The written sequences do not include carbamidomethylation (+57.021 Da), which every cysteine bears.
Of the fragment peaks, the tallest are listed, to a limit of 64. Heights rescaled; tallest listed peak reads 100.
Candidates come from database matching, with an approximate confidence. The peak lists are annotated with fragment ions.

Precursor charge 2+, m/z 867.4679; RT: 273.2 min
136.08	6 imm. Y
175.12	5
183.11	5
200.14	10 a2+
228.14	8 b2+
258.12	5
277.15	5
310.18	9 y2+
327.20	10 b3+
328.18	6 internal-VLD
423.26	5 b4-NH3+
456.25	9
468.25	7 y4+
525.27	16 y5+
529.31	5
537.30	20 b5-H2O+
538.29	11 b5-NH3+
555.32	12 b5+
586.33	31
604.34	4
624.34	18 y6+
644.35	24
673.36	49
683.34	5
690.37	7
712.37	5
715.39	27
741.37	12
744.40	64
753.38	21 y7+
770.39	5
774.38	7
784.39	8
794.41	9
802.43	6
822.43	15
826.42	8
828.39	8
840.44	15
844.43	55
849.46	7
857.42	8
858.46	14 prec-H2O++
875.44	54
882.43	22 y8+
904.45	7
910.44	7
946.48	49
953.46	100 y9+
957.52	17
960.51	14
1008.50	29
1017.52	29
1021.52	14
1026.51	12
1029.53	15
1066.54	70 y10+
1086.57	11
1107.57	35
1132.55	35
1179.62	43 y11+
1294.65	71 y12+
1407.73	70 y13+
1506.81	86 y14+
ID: QVVLDLLAEEVGSAYK
P(correct): 0.90
Modified residues: none
Monoisotopic mass: 1732.9247 Da
Share of listed intensity explained: 46%
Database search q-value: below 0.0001
From protein: THUMP domain-containing protein (BN1205_021690, A0A0F7V4I0)
Location: 280-295
Species: Toxoplasma gondii
Order taken from the database: Q1-V2, S13-A14, Y15-K16

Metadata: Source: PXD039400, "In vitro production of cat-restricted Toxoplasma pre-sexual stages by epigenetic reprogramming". Species in the dataset: Homo sapiens and Toxoplasma gondii RH. The sample: strain: RH AP2XII-1 mAID / AP2XI-2 mAID; material: infected human foreskin fibroblast cells; genotype: AP2XII-1 and AP2XI-2 conditional double knockdown (auxin-inducible degron); treatment: indole-3-acetic acid (AP2 depletion); time: 48 h; medium: DMEM with 10% fetal bovine serum. Protein cleavage by trypsin. Instrument for these spectra: Q Exactive HF.